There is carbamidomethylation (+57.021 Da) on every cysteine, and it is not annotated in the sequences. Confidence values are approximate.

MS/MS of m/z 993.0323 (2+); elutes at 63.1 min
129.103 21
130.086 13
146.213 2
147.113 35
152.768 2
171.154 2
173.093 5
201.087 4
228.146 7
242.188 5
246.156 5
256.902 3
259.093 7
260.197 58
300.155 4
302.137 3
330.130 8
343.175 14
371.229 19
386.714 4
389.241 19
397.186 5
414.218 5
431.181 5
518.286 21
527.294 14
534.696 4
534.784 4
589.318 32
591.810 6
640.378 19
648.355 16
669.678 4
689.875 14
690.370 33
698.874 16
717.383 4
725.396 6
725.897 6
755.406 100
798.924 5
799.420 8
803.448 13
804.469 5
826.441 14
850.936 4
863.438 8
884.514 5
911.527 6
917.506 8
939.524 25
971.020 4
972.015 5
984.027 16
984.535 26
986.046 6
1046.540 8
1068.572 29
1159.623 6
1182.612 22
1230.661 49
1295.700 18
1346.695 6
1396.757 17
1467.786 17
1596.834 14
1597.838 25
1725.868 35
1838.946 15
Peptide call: ARDAILDALENLTAEELK, probability 99%
Calculated monoisotopic mass: 1984.0477 Da | Precursor mass error: +1.2 ppm | Intensity explained: 92% | Bond coverage: 15 of 17 | Measured neutral mass: 1984.050 Da | Order taken from the database: A1-R2, A4-I5
Assigned peaks:
- 129.103: y(1)-H2O+
- 130.086: y(1)-NH3+
- 147.113: y(1)+
- 173.093: int. TA
- 201.087: int. AE
- 228.146: b(2)+
- 242.188: y(2)-H2O+
- 259.093: int. EE
- 260.197: y(2)+
- 300.155: int. DAI
- 302.137: int. TAE
- 330.130: int. AEE
- 343.175: b(3)+
- 371.229: y(3)-H2O+
- 389.241: y(3)+
- 397.186: b(4)-NH3+
- 431.181: int. TAEE
- 518.286: y(4)+
- 527.294: b(5)+
- 534.784: b(10)++
- 589.318: y(5)+
- 591.810: b(11)++
- 640.378: b(6)+
- 648.355: b(12)++
- 689.875: b(13)-H2O++
- 690.370: y(6)+
- 698.874: b(13)++
- 725.396: b(14)-H2O++
- 725.897: b(14)-H2O++ 13C
- 755.406: b(7)+
- 798.924: b(15)++
- 799.420: b(15)++ 13C
- 803.448: y(7)+
- 826.441: b(8)+
- 863.438: b(16)++
- 917.506: y(8)+
- 939.524: b(9)+
- 984.027: precursor-H2O++
- 984.535: precursor-H2O++ 13C
- 1046.540: y(9)+
- 1068.572: b(10)+
- 1159.623: y(10)+
- 1182.612: b(11)+
- 1230.661: y(11)+
- 1295.700: b(12)+
- 1396.757: b(13)+
- 1467.786: b(14)+
- 1596.834: b(15)+
- 1597.838: b(15)+ 13C
- 1725.868: b(16)+
- 1838.946: b(17)+

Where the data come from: The sample was taken from Homo sapiens. Digested with trypsin. Method used for fragmentation: HCD.